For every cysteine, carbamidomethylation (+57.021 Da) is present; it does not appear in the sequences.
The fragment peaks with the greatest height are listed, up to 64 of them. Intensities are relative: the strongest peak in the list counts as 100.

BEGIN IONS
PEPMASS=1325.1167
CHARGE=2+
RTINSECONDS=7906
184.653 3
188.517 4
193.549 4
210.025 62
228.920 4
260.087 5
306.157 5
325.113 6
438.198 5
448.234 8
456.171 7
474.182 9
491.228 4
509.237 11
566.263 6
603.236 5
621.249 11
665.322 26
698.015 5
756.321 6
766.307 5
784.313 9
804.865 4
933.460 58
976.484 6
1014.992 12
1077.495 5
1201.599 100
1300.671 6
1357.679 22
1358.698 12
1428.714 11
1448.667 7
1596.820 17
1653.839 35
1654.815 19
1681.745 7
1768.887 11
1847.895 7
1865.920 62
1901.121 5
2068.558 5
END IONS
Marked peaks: 306.157 (y2); 448.234 (y4); 976.484 (y9); 1201.599 (y12); 1300.671 (y13); 1357.679 (y14); 1428.714 (y15); 1596.820 (y17); 1653.839 (y18); 1768.887 (y19); 1865.920 (y20); 933.460 (y20 2+); 1014.992 (y21 2+); 260.087 (b3); 474.182 (b5); 621.249 (b6); 784.313 (b7); 1847.895 (y20-H2O); 456.171 (b5-H2O); 603.236 (b6-H2O); 766.307 (b7-H2O); 756.321 (a7); 438.198 (int PN[+0.9840]GPA); 509.237 (int PN[+0.9840]GPAA)
Ranked matches:
  SGDVDFYPN[+0.9840]GPAAGVPGASNVVEAAMR: highly likely, 95%
PTMs: deamidation on N9 | Elemental formula: C114H173N31O40S | Calculated mass: 2648.2177 Da | Backbone bonds with an ion: 14 of 26 | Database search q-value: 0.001 | Protein match: Vitellogenin-1 (Yp1, P02843)

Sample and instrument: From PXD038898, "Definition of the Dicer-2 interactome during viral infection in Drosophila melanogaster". The sample derives from Drosophila melanogaster. Sample conditions: material: whole adult flies; extract: anti-GFP immunoprecipitate. Protease used: trypsin. Spectra were acquired on Q Exactive.